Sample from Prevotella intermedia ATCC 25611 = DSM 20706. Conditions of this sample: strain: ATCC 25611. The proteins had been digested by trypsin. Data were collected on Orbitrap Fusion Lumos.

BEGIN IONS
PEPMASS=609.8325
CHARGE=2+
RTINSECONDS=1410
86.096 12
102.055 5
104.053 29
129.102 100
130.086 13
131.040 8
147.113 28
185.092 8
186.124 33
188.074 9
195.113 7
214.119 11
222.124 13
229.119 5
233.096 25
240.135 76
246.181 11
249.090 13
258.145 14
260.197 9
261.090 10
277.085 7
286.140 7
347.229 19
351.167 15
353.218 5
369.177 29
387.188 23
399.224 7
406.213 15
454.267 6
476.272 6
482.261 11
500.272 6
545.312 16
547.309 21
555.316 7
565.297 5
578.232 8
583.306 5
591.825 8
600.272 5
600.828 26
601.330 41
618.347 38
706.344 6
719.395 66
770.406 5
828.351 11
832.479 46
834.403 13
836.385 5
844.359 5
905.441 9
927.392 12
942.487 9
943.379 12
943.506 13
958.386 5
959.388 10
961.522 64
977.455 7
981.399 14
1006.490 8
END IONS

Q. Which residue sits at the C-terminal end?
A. Lysine, i.e. K.

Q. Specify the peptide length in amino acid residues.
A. The peptide is 11 residues long.

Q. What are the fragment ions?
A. 147.113 y_1 +K; 260.197 y_2 +L; 347.229 y_3 +S; 476.272 y_4 +E; 547.309 y_5 +A; 618.347 y_6 +A; 719.395 y_7 +T; 832.479 y_8 +L; 961.522 y_9 +E; 545.312 y_10 2+ +K; 258.145 b_2 +EK; 387.188 b_3 +E; 500.272 b_4 +L; 129.102 y_1-H2O; 130.086 y_1-NH3; 943.506 y_9-H2O; 240.135 b_2-H2O; 369.177 b_3-H2O; 482.261 b_4-H2O; 583.306 b_5-H2O; 102.055 a_1; 600.828 p-H2O 2+; 86.096 imm L/I

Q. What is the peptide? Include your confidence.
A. EKELTAAESLK - confident